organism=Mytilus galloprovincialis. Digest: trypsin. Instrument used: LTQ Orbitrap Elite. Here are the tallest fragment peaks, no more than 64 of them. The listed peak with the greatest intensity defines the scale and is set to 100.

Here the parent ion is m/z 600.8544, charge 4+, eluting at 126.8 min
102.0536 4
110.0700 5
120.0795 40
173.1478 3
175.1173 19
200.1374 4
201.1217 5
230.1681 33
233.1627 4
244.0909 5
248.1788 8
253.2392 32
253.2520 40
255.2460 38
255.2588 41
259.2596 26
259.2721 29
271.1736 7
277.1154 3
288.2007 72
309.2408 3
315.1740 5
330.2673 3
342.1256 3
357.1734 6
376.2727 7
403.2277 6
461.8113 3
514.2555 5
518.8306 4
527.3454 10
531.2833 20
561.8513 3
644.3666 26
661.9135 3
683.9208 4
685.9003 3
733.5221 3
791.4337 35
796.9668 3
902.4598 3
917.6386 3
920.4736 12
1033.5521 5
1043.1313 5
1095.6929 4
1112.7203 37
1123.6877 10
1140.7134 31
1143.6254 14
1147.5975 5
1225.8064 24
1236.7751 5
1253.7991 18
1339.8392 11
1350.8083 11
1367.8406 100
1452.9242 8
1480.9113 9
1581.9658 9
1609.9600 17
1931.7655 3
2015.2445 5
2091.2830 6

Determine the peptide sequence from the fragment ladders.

With m/z 600.8544 and charge 4+, the precursor has a neutral mass of 2399.388 Da.

y ladder from the C-terminus, baseline water + proton = 19.018:
y1 175.1173: +156.0995 = R
y2 288.2007: +113.0834 = L/I
y3 403.2277: +115.0270 = D
y4 531.2833: +128.0556 = Q
y5 644.3666: +113.0833 = L/I
y6 791.4337: +147.0671 = F
y7 920.4736: +129.0399 = E
y8 1033.5521: +113.0785 = L/I
y9 1147.5975: +114.0454 = N
The gap from the last y ion to the whole peptide (MH+) is 1252.80, which corresponds to an unassigned stretch

b series | from N-terminus | start H+ (1.007):
b? 1140.7134: +1139.7061 = an unassigned stretch
b? 1253.7991: +113.0857 = L/I
b? 1367.8406: +114.0415 = N
b? 1480.9113: +113.0707 = L/I
b? 1609.9600: +129.0487 = E

The steps fix <gap 1139.7061>LNLEFLQDLR, where a mass stands for residues that they leave open. L is written for L/I.

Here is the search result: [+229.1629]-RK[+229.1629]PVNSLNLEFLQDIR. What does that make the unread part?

1139.7061 = [+229.1629]-RK[+229.1629]PVNS (calculated 1139.718)
Total: 2399.405 Da calculated, 2399.388 Da from the precursor.

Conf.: confident, 99%
Labelled peaks: 102.0536 imm(E); 120.0795 imm(F); 175.1173 y1; 201.1217 internal-SL; 230.1681 intact tag; 244.0909 internal-QD; 271.1736 y2-NH3; 277.1154 internal-EF; 288.2007 y2; 357.1734 internal-NLE; 403.2277 y3; 461.8113 b4-NH3++; 514.2555 y4-NH3; 518.8306 b5-NH3++; 527.3454 b5++; 531.2833 y4; 561.8513 b6-H2O++; 644.3666 y5; 791.4337 y6; 796.9668 b10-NH3++; 902.4598 y7-H2O; 920.4736 y7; 1033.5521 y8; 1112.7203 a6; 1123.6877 b6-NH3; 1140.7134 b6; 1147.5975 y9; 1225.8064 a7; 1236.7751 b7-NH3; 1253.7991 b7; 1339.8392 a8; 1350.8083 b8-NH3; 1367.8406 b8; 1452.9242 a9; 1480.9113 b9; 1581.9658 a10; 1609.9600 b10